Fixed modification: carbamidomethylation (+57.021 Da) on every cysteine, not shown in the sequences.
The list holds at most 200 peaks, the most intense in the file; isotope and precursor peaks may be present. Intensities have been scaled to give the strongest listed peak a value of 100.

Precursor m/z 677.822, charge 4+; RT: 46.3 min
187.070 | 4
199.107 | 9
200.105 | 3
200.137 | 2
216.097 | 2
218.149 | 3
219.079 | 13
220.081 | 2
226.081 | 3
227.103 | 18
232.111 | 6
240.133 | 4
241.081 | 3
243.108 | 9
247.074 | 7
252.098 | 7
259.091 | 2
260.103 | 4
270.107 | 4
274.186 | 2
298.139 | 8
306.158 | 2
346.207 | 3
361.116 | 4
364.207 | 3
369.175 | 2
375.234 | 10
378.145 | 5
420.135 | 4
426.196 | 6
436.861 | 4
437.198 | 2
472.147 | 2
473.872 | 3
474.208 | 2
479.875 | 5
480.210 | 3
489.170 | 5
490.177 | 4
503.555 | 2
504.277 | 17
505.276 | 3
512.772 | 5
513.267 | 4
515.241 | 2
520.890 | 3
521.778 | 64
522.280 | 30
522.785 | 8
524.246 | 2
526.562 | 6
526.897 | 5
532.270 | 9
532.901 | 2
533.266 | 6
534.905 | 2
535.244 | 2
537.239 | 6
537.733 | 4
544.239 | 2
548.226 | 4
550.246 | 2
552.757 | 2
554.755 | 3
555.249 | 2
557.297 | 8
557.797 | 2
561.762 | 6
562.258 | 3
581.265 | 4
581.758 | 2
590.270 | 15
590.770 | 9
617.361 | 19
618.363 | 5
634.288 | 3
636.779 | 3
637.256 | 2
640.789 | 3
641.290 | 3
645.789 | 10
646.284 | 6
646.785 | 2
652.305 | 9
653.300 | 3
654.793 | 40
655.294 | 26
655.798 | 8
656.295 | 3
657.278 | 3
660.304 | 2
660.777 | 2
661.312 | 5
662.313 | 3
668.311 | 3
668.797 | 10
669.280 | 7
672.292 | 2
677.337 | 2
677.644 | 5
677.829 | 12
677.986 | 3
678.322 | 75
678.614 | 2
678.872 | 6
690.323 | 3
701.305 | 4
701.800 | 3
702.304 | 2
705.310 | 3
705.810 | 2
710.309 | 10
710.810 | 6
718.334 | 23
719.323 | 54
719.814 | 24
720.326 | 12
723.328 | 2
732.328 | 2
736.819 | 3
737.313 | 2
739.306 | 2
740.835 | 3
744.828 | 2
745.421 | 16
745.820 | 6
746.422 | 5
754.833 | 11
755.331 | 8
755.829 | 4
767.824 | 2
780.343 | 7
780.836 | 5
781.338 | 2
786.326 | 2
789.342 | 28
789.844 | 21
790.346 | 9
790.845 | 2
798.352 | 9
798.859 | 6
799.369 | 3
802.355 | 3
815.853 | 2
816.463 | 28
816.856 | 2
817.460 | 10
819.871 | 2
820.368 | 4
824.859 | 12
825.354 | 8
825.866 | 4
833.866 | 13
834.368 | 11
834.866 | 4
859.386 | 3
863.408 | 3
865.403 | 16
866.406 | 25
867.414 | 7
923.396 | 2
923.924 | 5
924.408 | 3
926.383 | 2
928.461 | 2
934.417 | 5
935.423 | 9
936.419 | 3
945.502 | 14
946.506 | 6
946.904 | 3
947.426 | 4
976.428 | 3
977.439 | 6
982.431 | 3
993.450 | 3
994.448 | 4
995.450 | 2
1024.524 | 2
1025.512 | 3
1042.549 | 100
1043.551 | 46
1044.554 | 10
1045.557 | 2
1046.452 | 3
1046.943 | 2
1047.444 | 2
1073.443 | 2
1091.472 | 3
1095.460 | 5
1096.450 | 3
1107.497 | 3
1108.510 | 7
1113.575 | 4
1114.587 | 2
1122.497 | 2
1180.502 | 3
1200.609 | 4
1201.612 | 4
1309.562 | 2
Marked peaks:
  274.186 y2
  375.234 y3
  504.277 y4
  617.361 y5
  745.421 y6
  816.463 y7
  945.502 y8
  1042.549 y9
  521.778 y9^2
  1113.575 y10
  557.297 y10^2
  1200.609 y11
  515.241 b4
  652.305 b5
  1122.497 b11
  561.762 b11^2
  590.270 b12^2
  654.793 b13^2
  436.861 b13^3
  719.323 b14^2
  479.875 b14^3
  754.833 b15^2
  503.555 b15^3
  798.352 b16^2
  833.866 b17^2
  946.904 b19^2
  982.431 b20^2
  1046.452 b21^2
  364.207 y6-18^2
  928.461 y8-17
  1024.524 y9-18
  1025.512 y9-17
  512.772 y9-18^2
  513.267 y9-17^2
  240.133 b2-18
  369.175 b3-18
  634.288 b5-18
  732.328 b6-17
  947.426 b9-17
  524.246 b10-18^2
  552.757 b11-18^2
  581.265 b12-18^2
  581.758 b12-17^2
  645.789 b13-18^2
  710.309 b14-18^2
  745.820 b15-18^2
  789.342 b16-18^2
  824.859 b17-18^2
  187.070 internal-GE
  199.107 internal-PE-28
  200.105 internal-AQ
  216.097 internal-AGS
  227.103 internal-PE
  241.081 internal-EE-18
  259.091 internal-EE
  298.139 internal-APE
  426.196 internal-PEAQ
  437.198 b13^3+i
  480.210 b14^3+i
  505.276 y4+i
  522.280 y9^2+i
  522.785 y9^2+2i
  557.797 y10^2+i
  562.258 b11^2+i
  590.770 b12^2+i
  618.363 y5+i
  655.294 b13^2+i
  655.798 b13^2+2i
  656.295 b13^2+3i
  710.810 b14-18^2+i
  746.422 y6+i
  755.331 b15^2+i
  755.829 b15^2+2i
  789.844 b16-18^2+i
  790.346 b16-18^2+2i
  790.845 b16-18^2+3i
  798.859 b16^2+i
  817.460 y7+i
  825.354 b17-18^2+i
  834.368 b17^2+i
  834.866 b17^2+2i
  946.506 y8+i
  1043.551 y9+i
  1044.554 y9+2i
  1045.557 y9+3i
  1114.587 y10+i
  1201.612 y11+i
Peptide call: EKEQHPAGSTGGEEASAPEAQLETVR, 99%
Modified residues: none
Formula: C111H178N34O45
Theoretical neutral mass: 2707.2685 Da
Share of listed intensity explained: 61%
Bonds covered: 16 of 25
Observed mass: 2707.259 Da
Another precursor seems to contribute: DMNQFGEGEQAK/2 at m/z 677.29, with y2 218.149, b2 247.074, y3 346.207, b3 361.116, y5 532.270, y6 661.312, y7 718.334, y8 865.403, y10 1107.497

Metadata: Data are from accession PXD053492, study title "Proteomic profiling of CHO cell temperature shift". Sample: Cricetulus griseus. The sample: strain: CHO-K1 (monoclonal antibody producing); material: cells; medium: SFM-II; treatment: 37 °C (no shift). Protease used: trypsin. The fragmentation method was HCD, and the measurements were made on Orbitrap Eclipse.